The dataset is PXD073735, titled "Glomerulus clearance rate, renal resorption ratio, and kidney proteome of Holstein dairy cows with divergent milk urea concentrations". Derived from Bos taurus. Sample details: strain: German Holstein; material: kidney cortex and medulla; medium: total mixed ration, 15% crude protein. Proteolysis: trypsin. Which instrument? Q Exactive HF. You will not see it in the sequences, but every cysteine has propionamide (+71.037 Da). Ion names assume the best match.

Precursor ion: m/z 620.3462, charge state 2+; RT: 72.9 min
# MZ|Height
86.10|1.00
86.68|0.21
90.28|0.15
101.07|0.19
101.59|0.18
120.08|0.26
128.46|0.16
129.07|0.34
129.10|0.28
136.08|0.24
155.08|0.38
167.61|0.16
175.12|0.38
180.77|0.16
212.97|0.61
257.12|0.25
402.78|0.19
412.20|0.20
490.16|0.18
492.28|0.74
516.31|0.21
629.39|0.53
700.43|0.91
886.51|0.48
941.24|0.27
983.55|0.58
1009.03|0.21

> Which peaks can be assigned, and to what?
86.10	imm(L/I)
700.43	y6
492.28	y8++
983.55	y8
629.39	y5
886.51	y7
155.08	internal GP
175.12	y1
129.07	b2
257.12	b4
516.31	y4
101.07	a2

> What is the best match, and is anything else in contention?
1. GAAGPWALDLLR	99%